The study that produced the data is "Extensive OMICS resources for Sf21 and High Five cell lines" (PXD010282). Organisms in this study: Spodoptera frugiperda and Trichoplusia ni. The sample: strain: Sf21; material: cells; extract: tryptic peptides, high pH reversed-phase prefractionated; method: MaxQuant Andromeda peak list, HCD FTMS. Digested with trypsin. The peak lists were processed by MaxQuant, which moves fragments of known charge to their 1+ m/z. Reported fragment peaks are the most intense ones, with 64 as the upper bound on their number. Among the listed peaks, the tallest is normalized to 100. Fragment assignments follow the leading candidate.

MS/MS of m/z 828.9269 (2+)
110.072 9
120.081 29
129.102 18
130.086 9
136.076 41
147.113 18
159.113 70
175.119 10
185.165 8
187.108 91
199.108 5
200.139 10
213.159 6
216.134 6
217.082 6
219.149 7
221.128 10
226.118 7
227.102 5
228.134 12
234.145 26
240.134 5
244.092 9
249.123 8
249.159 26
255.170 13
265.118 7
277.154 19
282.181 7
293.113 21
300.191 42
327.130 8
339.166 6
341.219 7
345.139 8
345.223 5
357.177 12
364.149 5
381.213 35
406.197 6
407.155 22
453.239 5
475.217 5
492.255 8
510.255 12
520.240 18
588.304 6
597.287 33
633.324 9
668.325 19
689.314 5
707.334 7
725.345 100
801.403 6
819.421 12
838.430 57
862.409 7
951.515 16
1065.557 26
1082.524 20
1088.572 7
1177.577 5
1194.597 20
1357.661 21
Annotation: y1 = 147.113; y2 = 234.145; y3 = 381.213; y4 = 510.255; y5 = 597.287; y6 = 668.325; y7 = 725.345; y8 = 838.430; y9 = 951.515; y10 = 1065.557; y11 = 1194.597; y12 = 1357.661; b2 = 187.108; b3 = 300.191; b7 = 819.421; y1-H2O = 129.102; y1-NH3 = 130.086; y2-H2O = 216.134; y7-H2O = 707.334; y11-NH3 = 1177.577; b3-H2O = 282.181; b6-NH3 = 689.314; a2 = 159.113; int(VI-CO) = 185.165; int(NL-CO) = 200.139; int(VI) = 213.159; int(SE) = 217.082; int(NL) = 228.134; int(EN) = 244.092; int(IY-CO) = 249.159; int(YE-CO) = 265.118; int(IY) = 277.154; int(YE) = 293.113; int(ENL-H2O) = 339.166; int(NLI) = 341.219; int(GASE) = 345.139; int(ENL) = 357.177; int(SEF) = 364.149; int(IYE) = 406.197; int(YEN) = 407.155; int(IYEN) = 520.240; imm F = 120.081; imm Y = 136.076
Candidates: {"SVIYENLIGASEFSK": "firm"}
PTMs: none
Monoisotopic mass: 1655.8407 Da
Mass error: -0.8 ppm
Bond coverage: 13 of 14
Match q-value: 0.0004
Observed mass: 1655.839 Da
Order not shown by the fragments: S1-V2